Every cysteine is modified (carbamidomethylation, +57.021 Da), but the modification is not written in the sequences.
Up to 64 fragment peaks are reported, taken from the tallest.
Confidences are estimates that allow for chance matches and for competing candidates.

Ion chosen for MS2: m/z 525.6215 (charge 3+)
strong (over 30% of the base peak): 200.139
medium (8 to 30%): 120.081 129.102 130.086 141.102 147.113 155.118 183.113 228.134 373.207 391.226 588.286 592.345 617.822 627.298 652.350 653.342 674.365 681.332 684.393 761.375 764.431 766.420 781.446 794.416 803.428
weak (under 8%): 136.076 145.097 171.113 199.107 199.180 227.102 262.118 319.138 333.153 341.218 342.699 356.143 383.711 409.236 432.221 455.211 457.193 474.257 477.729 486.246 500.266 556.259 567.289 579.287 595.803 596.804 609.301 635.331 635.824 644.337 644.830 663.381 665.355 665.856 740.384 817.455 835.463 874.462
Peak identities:
120.081 → immonium F
129.102 → y1-H2O
130.086 → y1-NH3
147.113 → y1
171.113 → a2
199.107 → b2
409.236 → y8-H2O++
457.193 → b4
556.259 → b5
592.345 → y5
627.298 → b6
663.381 → y6
740.384 → b7
764.431 → y7
817.455 → y8-H2O
835.463 → y8
Top hit: TPEEVALATAFNALK
Reliability: secure, 99%
Mods: none
Formula: C71H115N17O23
Error: +4.8 ppm
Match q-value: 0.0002
Species: Nasonia vitripennis
Neutral mass: 1573.843 Da

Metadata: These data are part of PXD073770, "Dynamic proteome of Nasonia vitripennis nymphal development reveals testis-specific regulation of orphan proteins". Source organism: Nasonia vitripennis. Peptides were generated by digestion with trypsin. Instrument | Q Exactive HF.